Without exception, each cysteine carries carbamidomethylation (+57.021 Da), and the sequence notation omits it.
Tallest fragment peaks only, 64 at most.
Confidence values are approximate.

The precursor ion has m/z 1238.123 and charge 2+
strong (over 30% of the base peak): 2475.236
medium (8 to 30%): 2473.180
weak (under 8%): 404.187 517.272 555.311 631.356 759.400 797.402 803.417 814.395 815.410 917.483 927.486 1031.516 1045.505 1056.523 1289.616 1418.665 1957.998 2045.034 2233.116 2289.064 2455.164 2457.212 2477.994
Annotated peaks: b8-H2O 797.402, y7 803.417, b8 815.410, y9 1031.516, b10 1045.505, y18 1957.998, y19 2045.034, y21 2233.116, precursor 2475.236
Putative peptide: IETSSPTVTEGQTLDLNCVVVGR
Confidence: high, 90%
Calculated mass: 2474.2323 Da
Explained intensity: 69%
Backbone bonds with an ion: 7 of 22
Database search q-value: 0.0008
Protein's organism: Mus musculus
Neutral mass: 2474.231 Da

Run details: Sample from Mus musculus. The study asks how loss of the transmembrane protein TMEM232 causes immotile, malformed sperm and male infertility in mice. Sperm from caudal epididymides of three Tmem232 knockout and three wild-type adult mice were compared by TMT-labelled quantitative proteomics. The sample: material: sperm from caudal epididymis; time: 8 weeks old; multiplexed genotypes: Tmem232 knockout and wild type. Protein digestion was performed with trypsin. Acquired on timsTOF Pro. Fragment m/z values are singly charged equivalents where a charge could be assigned, and as recorded otherwise.